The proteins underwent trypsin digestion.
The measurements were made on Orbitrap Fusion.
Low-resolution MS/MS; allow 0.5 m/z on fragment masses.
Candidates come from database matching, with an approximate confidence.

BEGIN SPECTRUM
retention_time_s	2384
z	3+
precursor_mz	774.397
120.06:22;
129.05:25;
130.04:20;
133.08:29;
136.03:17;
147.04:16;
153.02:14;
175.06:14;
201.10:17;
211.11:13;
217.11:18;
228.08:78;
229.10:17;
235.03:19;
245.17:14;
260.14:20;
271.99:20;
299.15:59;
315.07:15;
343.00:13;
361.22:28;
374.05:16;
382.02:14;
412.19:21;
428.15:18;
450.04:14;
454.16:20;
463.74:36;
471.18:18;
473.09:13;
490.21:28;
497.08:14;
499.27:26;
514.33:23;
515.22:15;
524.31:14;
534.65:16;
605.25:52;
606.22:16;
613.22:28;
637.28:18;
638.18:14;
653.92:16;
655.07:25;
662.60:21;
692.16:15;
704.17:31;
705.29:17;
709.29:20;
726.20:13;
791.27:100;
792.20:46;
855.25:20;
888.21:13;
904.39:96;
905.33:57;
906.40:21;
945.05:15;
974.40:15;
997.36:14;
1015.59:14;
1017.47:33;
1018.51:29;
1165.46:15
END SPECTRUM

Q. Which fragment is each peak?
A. y1 +K = 147.04; y2 +I = 260.14; y3 +T = 361.22; y4 +E = 490.21; y5 +D = 605.25; y6 +V = 704.17; y7 +S = 791.27; y8 +L = 904.39; y9 +I = 1017.47; b2 +IN = 228.08; b3 +A = 299.15; b4 +L = 412.19; b10 2+ = 463.74; b11 +A = 997.36; b11 2+ = 499.27; y1-H2O = 129.05; y11-H2O 2+ = 653.92; b7-H2O = 637.28; b14 2+ or b8-NH3 = 709.29; y5 iso1 = 606.22; y6 iso1 = 705.29; y7 iso1 = 792.20; y8 iso1 = 905.33

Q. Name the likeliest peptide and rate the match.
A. INALTAAAEAAC[Carbamidomethyl]M[Oxidation]ILSVDETIK, high, 99%